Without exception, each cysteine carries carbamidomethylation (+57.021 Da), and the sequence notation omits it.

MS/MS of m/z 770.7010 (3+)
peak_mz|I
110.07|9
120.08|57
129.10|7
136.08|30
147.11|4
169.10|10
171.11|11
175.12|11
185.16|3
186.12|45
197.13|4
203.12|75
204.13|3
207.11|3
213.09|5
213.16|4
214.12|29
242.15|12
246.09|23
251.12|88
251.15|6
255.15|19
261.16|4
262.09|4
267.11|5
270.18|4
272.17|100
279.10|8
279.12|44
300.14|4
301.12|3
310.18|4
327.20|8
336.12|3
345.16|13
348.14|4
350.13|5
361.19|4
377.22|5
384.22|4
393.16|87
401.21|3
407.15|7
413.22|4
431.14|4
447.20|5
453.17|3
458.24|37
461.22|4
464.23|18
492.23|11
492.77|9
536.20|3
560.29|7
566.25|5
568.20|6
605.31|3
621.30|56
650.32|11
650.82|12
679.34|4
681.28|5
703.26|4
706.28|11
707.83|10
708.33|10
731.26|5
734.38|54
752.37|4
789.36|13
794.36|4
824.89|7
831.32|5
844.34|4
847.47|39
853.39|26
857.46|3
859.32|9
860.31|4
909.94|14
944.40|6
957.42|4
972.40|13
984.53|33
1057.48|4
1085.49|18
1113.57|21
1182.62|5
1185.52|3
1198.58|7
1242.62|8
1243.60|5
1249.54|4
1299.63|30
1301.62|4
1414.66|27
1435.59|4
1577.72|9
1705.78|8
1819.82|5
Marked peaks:
110.07  imm(H)
120.08  imm(F)
136.08  imm(Y)
171.11  int. LG
175.12  y1
185.16  int. VL-CO
186.12  int. NV-CO
213.16  int. VL
214.12  int. NV
242.15  int. LGA
246.09  int. MN
251.12  a2
251.15  int. HL
255.15  y2-NH3
267.11  int. EH
270.18  int. VLG
272.17  y2
279.10  int. YD
279.12  b2
327.20  int. NVL
336.12  int. YDG
345.16  int. MNV
350.13  int. AYD
384.22  int. NVLG
393.16  b3
401.21  y3
407.15  int. GAYD
431.14  int. DGEE
453.17  int. GEEH
458.24  y4
464.23  a4
492.23  b4
492.77  y8++
605.31  b5
621.30  y5
650.32  y11++
650.82  y11++ iso1
707.83  y12++
708.33  y12++ iso1
734.38  y6
789.36  y13++
824.89  y14++
847.47  y7
853.39  y15++
909.94  y16++
984.53  y8
1113.57  y9
1242.62  y10
1299.63  y11
1414.66  y12
1577.72  y13
1705.78  y15
Shortlist:
- FMNVLGAYDGEEHLIYGEPR - secure, 99%
PTMs: none
Chemical formula: C104H152N26O32S
Calculated monoisotopic mass: 2309.0787 Da
Share of listed intensity explained: 78%
Bonds covered: 18 of 19
Species: Homo sapiens
Stretches of unproven order: F1-M2

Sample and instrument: organism=Homo sapiens. Proteins were cut into peptides with trypsin. Frag. method: HCD.